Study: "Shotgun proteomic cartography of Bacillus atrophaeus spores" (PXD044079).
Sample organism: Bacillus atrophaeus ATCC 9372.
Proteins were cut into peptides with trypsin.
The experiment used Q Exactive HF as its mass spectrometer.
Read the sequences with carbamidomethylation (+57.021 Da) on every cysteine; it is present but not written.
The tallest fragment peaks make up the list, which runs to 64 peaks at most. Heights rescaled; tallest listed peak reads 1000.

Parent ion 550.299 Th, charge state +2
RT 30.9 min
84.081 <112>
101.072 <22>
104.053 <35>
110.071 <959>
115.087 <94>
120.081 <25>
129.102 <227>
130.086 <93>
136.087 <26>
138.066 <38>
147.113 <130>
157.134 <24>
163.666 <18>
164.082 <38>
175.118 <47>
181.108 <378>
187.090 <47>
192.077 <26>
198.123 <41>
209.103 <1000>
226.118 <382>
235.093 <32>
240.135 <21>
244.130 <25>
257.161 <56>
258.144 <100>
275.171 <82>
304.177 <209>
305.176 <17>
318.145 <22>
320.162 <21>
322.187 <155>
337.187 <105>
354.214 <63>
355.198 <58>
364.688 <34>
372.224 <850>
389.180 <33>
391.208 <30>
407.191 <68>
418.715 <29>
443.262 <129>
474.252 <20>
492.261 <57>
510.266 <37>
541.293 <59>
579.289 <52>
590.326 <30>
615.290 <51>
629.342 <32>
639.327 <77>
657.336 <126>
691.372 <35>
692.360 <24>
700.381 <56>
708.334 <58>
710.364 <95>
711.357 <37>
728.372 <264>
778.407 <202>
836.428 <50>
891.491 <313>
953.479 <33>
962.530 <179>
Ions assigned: 84.081 imm(K-NH3), 101.072 imm(Q), 110.071 imm(H), 120.081 imm(F), 129.102 y1-H2O, 130.086 y1-NH3, 147.113 y1, 181.108 a2, 198.123 int PQ-CO, 209.103 b2, 226.118 int PQ, 257.161 y2-H2O, 258.144 y2-NH3, 275.171 y2, 304.177 b3-H2O, 320.162 b6-H2O^2, 322.187 b3, 337.187 y6-H2O^2, 354.214 y3-H2O, 355.198 y3-NH3, 364.688 b7^2, 372.224 y3, 391.208 b4-H2O, 407.191 int STFA, 443.262 y4, 510.266 b5, 541.293 precursor-H2O^2, 590.326 y5, 629.342 a6, 639.327 b6-H2O, 657.336 b6, 691.372 y6, 700.381 a7, 710.364 b7-H2O, 728.372 b7, 778.407 y7, 891.491 y8, 953.479 b9, 962.530 y9
Sequence: HAISTFAPQK [almost certain]
Modified residues: none
Calculated monoisotopic mass: 1098.5822 Da
Share of listed intensity explained: 88%
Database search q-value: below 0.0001
Organism: Bacillus atrophaeus
Observed mass: 1098.583 Da
Residues the ladder does not order: none